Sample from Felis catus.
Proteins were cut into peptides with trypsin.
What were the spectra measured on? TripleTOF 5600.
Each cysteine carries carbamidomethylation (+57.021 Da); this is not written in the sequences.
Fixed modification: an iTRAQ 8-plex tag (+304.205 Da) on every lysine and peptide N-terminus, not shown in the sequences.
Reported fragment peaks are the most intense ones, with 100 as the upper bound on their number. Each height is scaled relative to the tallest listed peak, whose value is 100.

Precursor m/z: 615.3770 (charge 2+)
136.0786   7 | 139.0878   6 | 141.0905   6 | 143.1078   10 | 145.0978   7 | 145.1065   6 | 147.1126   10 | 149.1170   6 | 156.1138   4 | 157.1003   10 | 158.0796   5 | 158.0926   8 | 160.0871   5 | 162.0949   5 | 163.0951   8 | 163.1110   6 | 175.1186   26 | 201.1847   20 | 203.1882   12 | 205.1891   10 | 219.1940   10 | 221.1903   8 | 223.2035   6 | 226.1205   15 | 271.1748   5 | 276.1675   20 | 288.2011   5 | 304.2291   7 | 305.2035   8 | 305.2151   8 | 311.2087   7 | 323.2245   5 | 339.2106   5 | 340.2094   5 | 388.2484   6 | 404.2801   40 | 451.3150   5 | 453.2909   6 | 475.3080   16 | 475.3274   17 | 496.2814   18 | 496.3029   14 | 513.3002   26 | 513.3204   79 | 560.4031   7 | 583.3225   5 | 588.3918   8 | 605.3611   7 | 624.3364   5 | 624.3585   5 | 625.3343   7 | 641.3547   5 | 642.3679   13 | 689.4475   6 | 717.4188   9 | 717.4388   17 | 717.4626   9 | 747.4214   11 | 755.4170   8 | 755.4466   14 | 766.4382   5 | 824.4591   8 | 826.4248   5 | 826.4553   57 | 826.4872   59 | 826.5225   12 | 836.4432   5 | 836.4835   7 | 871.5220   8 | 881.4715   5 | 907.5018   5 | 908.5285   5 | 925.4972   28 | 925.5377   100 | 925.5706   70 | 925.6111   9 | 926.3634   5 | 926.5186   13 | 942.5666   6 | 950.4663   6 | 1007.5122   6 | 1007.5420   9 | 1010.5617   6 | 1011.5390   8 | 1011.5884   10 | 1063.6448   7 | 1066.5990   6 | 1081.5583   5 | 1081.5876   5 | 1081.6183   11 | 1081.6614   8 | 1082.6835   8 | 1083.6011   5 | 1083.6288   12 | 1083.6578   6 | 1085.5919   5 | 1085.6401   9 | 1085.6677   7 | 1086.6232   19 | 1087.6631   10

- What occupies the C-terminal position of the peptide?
  The residue is arginine (R).

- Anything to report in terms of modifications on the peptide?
  No.

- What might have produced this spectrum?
  VAIEPGALR (99%)

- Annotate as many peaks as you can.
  {"y1": 175.1186, "y2": 288.2011, "y5": 513.3204, "y6": 642.3679, "y7": 755.4466, "y8": 826.4872, "b1": 404.2801, "b2": 475.3274, "b3": 588.3918, "b4": 717.4388, "b6": 871.5220, "b7": 942.5666, "y1-NH3": 158.0926, "y2-NH3": 271.1748, "y5-NH3": 496.2814, "y6-H2O": 624.3364, "y6-NH3": 625.3343, "a3": 560.4031, "int(PGA)": 226.1205, "whole tag": 305.2151}